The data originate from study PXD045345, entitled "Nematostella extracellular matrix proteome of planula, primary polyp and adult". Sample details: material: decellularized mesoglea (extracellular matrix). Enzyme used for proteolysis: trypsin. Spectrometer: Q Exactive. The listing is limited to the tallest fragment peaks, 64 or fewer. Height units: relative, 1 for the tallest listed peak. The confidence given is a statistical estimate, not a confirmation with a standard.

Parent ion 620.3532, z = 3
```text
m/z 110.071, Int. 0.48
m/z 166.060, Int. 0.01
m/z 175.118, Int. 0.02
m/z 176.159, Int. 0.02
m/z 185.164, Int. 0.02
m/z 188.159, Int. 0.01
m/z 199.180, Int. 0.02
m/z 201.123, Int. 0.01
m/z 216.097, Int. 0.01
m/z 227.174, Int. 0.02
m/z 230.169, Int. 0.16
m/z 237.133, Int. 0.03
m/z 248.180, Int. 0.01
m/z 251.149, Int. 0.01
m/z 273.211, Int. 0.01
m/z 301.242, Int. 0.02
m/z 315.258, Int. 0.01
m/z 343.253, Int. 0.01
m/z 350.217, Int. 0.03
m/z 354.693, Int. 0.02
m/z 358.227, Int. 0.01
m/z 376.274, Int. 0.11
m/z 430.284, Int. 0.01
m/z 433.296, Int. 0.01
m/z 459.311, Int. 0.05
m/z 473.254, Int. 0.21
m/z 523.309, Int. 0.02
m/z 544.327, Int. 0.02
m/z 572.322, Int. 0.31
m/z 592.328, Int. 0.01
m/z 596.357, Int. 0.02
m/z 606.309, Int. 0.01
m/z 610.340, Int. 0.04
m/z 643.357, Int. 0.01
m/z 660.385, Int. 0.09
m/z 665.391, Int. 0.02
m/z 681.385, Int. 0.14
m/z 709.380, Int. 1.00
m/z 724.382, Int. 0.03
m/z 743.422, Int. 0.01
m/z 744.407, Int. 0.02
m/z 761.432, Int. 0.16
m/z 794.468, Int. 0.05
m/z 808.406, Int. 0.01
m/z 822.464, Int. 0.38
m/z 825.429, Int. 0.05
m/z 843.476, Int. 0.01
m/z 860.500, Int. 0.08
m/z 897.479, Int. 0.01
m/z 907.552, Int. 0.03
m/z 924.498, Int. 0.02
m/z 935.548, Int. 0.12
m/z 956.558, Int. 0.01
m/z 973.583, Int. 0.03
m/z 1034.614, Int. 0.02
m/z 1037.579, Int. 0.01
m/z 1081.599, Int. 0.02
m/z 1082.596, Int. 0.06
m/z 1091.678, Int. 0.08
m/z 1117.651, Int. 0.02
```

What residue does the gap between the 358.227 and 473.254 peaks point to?
The gap amounts to 115.027; the matching residue is aspartate (D) at residue mass 115.027.

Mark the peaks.
y1 (376.274) | y2 (523.309) | y3 (610.340) | y4 (724.382) | y5 (825.429) | y6 (924.498) | y7 (1037.579) | b1 (358.227) | b2 (473.254) | b3 (572.322) | b4 (709.380) | b5 (822.464) | b6 (935.548) | b7 (1034.614) | y2-CH4SO (459.311) | y3-H2O (592.328) | y4-CH4SO (660.385) | y5-CH4SO (761.432) | y5-NH3 (808.406) | y6-CH4SO (860.500) | y7-CH4SO (973.583) | b8-H2O (1117.651) | a3 (544.327) | a4 (681.385) | a5 (794.468) | a6 (907.552) | internal LL-CO (199.180) | internal VT (201.123) | internal TN (216.097) | internal LL (227.174) | internal VH (237.133) | internal HL (251.149) | internal VHL (350.217) | H immonium (110.071) | tag ion (230.169)

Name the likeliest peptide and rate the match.
(tmt)-QDVHLLVTNSM(ox)K(tmt) (99%)

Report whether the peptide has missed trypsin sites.
Missed cleavages: none.

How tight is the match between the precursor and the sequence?
Calculation gives m/z 620.3535, hence an error of -0.6 ppm.

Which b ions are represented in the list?
b1, b2, b3, b4, b5, b6 and b7.